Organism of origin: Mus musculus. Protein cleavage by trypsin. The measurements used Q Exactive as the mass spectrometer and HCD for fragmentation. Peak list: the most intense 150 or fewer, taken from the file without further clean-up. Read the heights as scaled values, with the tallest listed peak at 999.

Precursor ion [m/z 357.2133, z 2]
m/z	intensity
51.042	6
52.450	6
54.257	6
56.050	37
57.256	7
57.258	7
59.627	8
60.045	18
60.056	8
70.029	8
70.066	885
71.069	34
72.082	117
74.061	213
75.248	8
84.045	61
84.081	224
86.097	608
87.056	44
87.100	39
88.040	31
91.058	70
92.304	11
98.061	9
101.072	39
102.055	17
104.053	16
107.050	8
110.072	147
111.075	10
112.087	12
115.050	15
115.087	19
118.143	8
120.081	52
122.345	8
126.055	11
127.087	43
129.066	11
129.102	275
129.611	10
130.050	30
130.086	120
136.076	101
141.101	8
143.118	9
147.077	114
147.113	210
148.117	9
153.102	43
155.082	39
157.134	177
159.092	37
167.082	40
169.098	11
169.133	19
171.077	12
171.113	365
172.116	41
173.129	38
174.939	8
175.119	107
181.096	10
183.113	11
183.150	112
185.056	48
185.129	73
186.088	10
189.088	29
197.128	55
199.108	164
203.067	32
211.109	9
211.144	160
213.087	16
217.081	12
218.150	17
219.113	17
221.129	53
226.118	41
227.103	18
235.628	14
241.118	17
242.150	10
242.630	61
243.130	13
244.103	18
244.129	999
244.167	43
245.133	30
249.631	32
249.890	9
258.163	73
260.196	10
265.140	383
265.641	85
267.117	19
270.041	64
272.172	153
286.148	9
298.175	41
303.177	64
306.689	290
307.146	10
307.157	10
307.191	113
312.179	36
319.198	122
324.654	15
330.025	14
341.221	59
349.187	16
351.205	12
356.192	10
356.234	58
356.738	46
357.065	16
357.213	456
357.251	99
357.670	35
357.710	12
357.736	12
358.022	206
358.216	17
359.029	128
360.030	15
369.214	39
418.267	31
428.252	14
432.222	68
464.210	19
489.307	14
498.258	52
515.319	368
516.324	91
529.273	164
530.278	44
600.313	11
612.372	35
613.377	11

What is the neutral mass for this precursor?
712.412 Da, calculated as (m/z − 1.00728) × 2.

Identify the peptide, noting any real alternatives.
TPPVTAK
ID confidence: 99%

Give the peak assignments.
[(70.066, "immonium P"), (71.069, "immonium P isotope"), (72.082, "immonium V"), (74.061, "a1"), (84.081, "immonium K-NH3"), (129.102, "y1-H2O"), (130.086, "y1-NH3"), (147.113, "y1"), (148.117, "y1 isotope"), (171.113, "a2"), (172.116, "a2 isotope"), (181.096, "b2-H2O"), (199.108, "b2"), (218.150, "y2"), (258.163, "y5 2+"), (298.175, "y6-NH3 2+"), (306.689, "y6 2+"), (307.191, "y6 2+ isotope"), (319.198, "y3"), (357.213, "prec 2+"), (369.214, "PVTA internal"), (418.267, "y4"), (515.319, "y5"), (516.324, "y5 isotope"), (612.372, "y6"), (613.377, "y6 isotope")]